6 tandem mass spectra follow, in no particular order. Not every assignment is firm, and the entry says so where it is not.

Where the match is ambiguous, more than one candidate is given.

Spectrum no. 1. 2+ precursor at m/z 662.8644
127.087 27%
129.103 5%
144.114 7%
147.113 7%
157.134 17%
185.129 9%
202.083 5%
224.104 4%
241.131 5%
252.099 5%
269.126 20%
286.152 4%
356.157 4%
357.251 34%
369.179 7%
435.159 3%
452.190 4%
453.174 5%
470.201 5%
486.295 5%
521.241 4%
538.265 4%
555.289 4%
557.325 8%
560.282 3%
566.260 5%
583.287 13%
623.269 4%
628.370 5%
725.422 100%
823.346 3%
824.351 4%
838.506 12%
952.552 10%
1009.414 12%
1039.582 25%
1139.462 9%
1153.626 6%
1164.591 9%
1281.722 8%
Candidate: K(+43.01)NSNLPAAEPLK (strong)
PTMs: carbamylation on K1
Interpreted peaks: y1-18 = 129.10; a1 = 144.11; y1 = 147.11; int. NS = 202.08; b2-17 = 269.13; b2 = 286.15; b3-17 = 356.16; y3 = 357.25; int. PAAE = 369.18; b4-17 = 470.20; y4 = 486.30; b5-17 = 583.29; y6 = 628.37; y7 = 725.42; y8 = 838.51; y9 = 952.55; y10 = 1039.58; y11 = 1153.63

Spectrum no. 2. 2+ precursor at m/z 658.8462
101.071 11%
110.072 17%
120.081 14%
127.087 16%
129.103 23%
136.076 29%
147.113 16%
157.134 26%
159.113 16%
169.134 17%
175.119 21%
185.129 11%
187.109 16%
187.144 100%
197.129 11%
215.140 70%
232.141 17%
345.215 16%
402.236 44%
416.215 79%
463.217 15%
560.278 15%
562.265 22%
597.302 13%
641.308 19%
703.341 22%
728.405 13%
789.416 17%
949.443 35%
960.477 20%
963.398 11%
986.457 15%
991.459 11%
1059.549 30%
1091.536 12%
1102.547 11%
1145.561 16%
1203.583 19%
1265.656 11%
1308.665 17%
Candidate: TLVEK(+43.01)TWPGDK (very weak)
Interpreted peaks: y1-18 = 129.10; y1 = 147.11; a2 = 187.14; b2-18 = 197.13; b2 = 215.14; y4 = 416.22; y6 = 703.34; y8-17 = 986.46; y9 = 1102.55

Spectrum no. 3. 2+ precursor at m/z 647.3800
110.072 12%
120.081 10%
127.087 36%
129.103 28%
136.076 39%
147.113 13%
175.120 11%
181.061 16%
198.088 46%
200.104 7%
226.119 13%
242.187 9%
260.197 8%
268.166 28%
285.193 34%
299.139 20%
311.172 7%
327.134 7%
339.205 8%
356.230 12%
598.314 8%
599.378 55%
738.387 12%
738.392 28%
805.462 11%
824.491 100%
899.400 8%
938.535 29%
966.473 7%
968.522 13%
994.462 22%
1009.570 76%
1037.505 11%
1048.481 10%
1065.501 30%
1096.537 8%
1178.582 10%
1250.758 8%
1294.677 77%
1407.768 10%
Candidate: LK(+43.01)ANPQPELLK (strong)
PTMs: carbamylation on K2
Interpreted peaks: y1-18 = 129.10; y1 = 147.11; int. PQ = 226.12; y2-18 = 242.19; y2 = 260.20; b2-17 = 268.17; b2 = 285.19; b3-17 = 339.21; b3 = 356.23; y5 = 599.38; y7 = 824.49; y8 = 938.54; y9 = 1009.57

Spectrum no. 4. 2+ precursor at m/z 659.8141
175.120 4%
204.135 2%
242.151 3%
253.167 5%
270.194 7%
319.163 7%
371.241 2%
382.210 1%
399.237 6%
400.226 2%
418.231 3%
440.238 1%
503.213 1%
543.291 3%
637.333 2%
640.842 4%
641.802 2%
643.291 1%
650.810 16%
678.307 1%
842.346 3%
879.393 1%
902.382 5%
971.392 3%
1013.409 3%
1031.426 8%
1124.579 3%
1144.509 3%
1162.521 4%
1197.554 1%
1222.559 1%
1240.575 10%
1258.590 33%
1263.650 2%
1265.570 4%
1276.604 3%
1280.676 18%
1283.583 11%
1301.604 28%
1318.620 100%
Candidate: LREEIAEQHR with a calcium ion in place of two protons (+37.947 Da) (unlocalised) (weak)
Interpreted peaks: y1 = 175.12; b2-17 = 253.17; b2 = 270.19; a3 = 371.24; b3-17 = 382.21; b3 = 399.24; y3 = 440.24; prec-18^2 = 650.81; b7 = 879.39; y7-18 = 902.38; y8-18 = 1031.43; b9 = 1144.51; prec = 1318.62

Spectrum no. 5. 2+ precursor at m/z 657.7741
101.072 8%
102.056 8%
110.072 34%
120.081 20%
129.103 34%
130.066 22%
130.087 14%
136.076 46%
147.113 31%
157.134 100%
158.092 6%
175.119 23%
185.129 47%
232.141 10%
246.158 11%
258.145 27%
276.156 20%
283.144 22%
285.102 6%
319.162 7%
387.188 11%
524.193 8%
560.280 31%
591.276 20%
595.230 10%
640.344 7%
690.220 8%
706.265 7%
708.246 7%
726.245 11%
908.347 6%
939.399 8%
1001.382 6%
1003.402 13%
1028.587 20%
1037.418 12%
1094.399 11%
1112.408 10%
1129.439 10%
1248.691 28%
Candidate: no confident match

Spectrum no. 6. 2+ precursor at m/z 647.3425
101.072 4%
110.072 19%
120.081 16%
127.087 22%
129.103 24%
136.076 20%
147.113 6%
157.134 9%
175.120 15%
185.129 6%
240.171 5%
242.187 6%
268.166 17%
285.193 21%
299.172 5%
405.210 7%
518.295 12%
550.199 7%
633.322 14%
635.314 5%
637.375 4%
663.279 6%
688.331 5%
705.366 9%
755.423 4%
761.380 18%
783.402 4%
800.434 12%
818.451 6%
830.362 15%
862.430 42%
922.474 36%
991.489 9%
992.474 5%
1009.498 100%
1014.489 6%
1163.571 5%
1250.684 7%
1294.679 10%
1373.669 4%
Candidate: LK(+43.01)FTQDLTER (strong)
PTMs: carbamylation on K2 | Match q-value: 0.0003
Interpreted peaks: imm(Q) = 101.07; imm(F) = 120.08; y1 = 175.12; b2-17 = 268.17; b2 = 285.19; y3 = 405.21; y4 = 518.30; y5 = 633.32; y6 = 761.38; y7 = 862.43; y8-18 = 991.49; y8-17 = 992.47; y8 = 1009.50; y9-17 = 1163.57

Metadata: Origin (species): Enterobacter cloacae. The protease here was trypsin. MS used: Q Exactive Plus. Fragments with a clear isotope pattern were recalculated as singly charged ions.